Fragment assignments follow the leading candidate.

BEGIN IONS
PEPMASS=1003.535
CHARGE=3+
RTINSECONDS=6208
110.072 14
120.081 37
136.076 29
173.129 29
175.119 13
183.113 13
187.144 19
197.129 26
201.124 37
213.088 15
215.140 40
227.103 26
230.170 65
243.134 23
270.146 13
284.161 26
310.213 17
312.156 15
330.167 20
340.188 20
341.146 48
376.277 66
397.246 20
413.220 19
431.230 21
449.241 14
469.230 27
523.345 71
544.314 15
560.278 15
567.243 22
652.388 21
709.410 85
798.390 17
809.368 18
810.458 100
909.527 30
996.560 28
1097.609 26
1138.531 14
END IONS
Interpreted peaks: [(376.277, "y1"), (523.345, "y2"), (652.388, "y3"), (709.410, "y4"), (810.458, "y5"), (909.527, "y6"), (996.560, "y7"), (1097.609, "y8"), (215.140, "b2"), (197.129, "b2-18"), (310.213, "b3-18"), (397.246, "b4-18"), (544.314, "b5-18"), (187.144, "a2"), (173.129, "internal LS-28"), (183.113, "internal LS-18"), (201.124, "internal LS"), (213.088, "internal PD"), (227.103, "internal PE"), (243.134, "internal EL"), (312.156, "internal LES-18"), (330.167, "internal LES"), (340.188, "internal PEL"), (341.146, "internal PDQ"), (449.241, "internal TLSF"), (469.230, "internal PELE"), (567.243, "internal PDQPE"), (120.081, "imm. F"), (230.170, "cleaved tag")]
Best hit: ITLSFPDQPELESLEVLTSVTGEFK(+229.16) (prob. 90%)
Formula: C134[13C]4H219N28[15N]O45; Share of listed intensity explained: 83%; Precursor neutral mass: 3007.583 Da; Order not shown by the fragments: I1-T2, L3-L17

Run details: organism=Drosophila melanogaster. Recorded for this sample: extract: iPOND streptavidin pull-down of EdU-labelled nascent chromatin; multiplexed conditions: EdU pulse and thymidine chase replicates. The digestion used trypsin. The fragments were produced by HCD.